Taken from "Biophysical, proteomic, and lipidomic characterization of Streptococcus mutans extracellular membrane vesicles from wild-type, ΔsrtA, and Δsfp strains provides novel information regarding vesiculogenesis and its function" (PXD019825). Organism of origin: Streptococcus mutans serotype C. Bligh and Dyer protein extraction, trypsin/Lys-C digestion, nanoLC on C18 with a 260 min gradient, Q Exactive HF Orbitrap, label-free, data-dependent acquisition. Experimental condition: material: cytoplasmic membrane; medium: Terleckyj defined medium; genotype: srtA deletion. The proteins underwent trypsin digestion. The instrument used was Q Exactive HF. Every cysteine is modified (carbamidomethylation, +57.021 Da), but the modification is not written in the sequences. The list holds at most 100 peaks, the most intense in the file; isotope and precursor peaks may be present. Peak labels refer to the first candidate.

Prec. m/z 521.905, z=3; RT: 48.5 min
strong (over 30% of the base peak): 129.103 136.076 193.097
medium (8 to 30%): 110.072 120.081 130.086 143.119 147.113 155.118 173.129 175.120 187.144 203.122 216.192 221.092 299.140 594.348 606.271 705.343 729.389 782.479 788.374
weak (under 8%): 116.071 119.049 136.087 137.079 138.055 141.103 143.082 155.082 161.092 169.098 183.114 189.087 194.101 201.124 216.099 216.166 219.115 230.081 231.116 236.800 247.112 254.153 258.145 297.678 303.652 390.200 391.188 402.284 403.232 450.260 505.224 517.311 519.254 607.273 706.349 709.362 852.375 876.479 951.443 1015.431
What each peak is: 147.113 is y1 | 390.200 is y3 | 505.224 is y4 | 606.271 is y5 | 705.343 is y6 | 852.375 is y7 | 1015.431 is y8 | 221.092 is b2 | 129.103 is y1-H2O | 130.086 is y1-NH3 | 258.145 is y2-H2O | 788.374 is y7-CH4SO | 951.443 is y8-CH4SO | 193.097 is a2 | 173.129 is int. LS-CO | 183.114 is int. LS-H2O | 201.124 is int. LS | 216.099 is int. SQ | 219.115 is int. M(+15.99)V-CO | 247.112 is int. M(+15.99)V | 136.076 is imm. Y | 137.079 is imm. Y isotope | 194.101 is a2 isotope | 607.273 is y5 isotope | 706.349 is y6 isotope
Proposed peptides: {"GYLSQYM(+15.99)VTDNEK": "high"}
PTMs: oxidation on M7
Chemical formula: C67H102N16O25S
Share of listed intensity explained: 58%
Bond coverage: 8 of 12
Neutral mass: 1562.693 Da
Order not fixed by the main ion series: G1-Y2, L3-Q5, N11-E12